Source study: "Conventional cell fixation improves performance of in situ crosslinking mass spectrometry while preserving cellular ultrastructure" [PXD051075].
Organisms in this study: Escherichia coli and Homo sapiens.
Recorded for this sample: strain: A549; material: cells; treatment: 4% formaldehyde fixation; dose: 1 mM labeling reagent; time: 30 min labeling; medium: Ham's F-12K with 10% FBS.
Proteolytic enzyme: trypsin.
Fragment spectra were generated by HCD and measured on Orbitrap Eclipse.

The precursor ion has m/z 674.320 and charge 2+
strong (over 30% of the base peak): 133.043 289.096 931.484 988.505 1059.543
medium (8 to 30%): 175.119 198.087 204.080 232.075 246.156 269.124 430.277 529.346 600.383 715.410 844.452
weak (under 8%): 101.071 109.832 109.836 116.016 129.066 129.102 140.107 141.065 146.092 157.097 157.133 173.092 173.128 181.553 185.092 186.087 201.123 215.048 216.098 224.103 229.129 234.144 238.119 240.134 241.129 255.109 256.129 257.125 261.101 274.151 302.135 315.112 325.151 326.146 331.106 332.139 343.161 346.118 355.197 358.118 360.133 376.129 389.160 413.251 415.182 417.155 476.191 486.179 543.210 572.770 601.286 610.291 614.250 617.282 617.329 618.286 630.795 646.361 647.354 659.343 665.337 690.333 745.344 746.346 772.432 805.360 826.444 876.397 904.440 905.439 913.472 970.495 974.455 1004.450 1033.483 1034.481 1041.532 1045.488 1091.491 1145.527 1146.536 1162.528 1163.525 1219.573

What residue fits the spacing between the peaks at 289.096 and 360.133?
Between the peaks lies a gap of 71.037, matching alanine (A), for which the residue mass is 71.037.

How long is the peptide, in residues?
Residues: 13.

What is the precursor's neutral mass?
Taking the proton mass 1.00728 off the m/z and then multiplying by 2 gives 1346.625 Da.

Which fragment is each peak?
175.119 y_1, 246.156 y_2, 430.277 y_3, 529.346 y_4, 600.383 y_5, 715.410 y_6, 844.452 y_7, 931.484 y_8, 988.505 y_9, 1059.543 y_10, 1219.573 y_11, 610.291 y_11(2+), 129.066 b_2, 289.096 b_3, 360.133 b_4, 417.155 b_5, 229.129 y_2-NH3, 413.251 y_3-NH3, 826.444 y_7-H2O, 913.472 y_8-H2O, 970.495 y_9-H2O, 1041.532 y_10-H2O, 601.286 y_11-H2O(2+), 486.179 b_6-H2O, 101.071 a_2, 261.101 a_3, 332.139 a_4, 389.160 a_5, 198.087 internal AGS-H2O, 204.080 internal AC[Carbamidomethyl]-CO, 216.098 internal AGS, 232.075 internal AC[Carbamidomethyl], 376.129 internal C[Carbamidomethyl]AGS, 415.182 internal EDAV, 133.043 immonium C(cam)

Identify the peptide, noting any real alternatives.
{"GAC[Carbamidomethyl]AGSEDAVK[Propionyl]AR": 0.90}

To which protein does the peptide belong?
Spectrin alpha chain, non-erythrocytic 1 (SPTAN1, Q13813, Homo sapiens), residues 1620 to 1632.